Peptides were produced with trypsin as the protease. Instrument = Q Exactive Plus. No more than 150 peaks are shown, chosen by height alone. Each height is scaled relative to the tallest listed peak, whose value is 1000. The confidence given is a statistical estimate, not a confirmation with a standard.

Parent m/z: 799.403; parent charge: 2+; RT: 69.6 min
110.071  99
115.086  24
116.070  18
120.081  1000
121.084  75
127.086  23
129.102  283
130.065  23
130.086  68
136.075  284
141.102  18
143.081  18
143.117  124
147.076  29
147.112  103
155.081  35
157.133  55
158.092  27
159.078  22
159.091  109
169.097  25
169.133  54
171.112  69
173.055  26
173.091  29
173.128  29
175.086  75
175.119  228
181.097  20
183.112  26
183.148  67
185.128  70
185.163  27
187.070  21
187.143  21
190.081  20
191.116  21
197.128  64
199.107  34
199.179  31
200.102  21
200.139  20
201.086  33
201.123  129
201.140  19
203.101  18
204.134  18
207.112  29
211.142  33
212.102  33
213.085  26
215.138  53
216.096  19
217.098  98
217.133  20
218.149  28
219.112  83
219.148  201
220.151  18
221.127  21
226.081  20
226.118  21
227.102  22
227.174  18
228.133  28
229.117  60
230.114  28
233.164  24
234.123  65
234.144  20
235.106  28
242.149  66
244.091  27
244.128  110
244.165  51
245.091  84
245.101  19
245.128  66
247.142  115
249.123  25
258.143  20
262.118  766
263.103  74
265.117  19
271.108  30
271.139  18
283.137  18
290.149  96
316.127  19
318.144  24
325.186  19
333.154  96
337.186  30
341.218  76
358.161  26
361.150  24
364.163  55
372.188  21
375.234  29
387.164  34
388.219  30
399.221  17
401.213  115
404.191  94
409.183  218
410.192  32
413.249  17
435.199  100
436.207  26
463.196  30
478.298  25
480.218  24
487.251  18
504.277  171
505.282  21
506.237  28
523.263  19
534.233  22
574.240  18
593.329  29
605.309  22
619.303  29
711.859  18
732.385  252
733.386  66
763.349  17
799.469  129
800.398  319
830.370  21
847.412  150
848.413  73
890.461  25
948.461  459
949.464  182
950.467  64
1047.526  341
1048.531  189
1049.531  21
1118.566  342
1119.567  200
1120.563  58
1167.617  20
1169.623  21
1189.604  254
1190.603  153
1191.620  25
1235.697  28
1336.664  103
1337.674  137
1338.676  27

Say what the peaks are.
y1 +R = 175.119; y3 +LS = 375.234; y4 +E = 504.277; y5 +D = 619.303; y6 +L = 732.385; y7 +D = 847.412; y8 +T = 948.461; y9 +V = 1047.526; y10 +A = 1118.566; y11 +A = 1189.604; b2 +FN = 262.118; b3 +F = 409.183; b4 +A = 480.218; y1-NH3 = 158.092; y4-NH3 = 487.251; b2-NH3 = 245.091; b4-NH3 = 463.196; b5-NH3 = 534.233; a2 = 234.123; internal AA-CO = 115.086; internal AA = 143.081; internal AV-CO = 143.117; internal AV = 171.112; internal VT-CO = 173.128; internal VT-H2O = 183.112; internal FA-CO = 191.116; internal VT = 201.123; internal FA = 219.112; internal DL = 229.117; internal AAV = 242.149; internal FAA = 290.149; internal NFA = 333.154; internal LDE = 358.161; internal NFAA = 404.191; immonium F = 120.081; immonium F M+1 = 121.084; y4 M+1 = 505.282; y6 M+1 = 733.386; y7 M+1 = 848.413; y8 M+1 = 949.464; y8 M+2 = 950.467; y9 M+1 = 1048.531; y9 M+2 = 1049.531; y10 M+1 = 1119.567; y10 M+2 = 1120.563; y11 M+1 = 1190.603

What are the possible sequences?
{"FNFAAVTDLDELSR": "90%"}

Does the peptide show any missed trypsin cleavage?
None were missed.

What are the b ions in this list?
b2, b3 and b4.

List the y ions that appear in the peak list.
y1, y3, y4, y5, y6, y7, y8, y9, y10 and y11.

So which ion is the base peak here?
The ion immonium F accounts for m/z 120.081: the immonium ion of phenylalanine.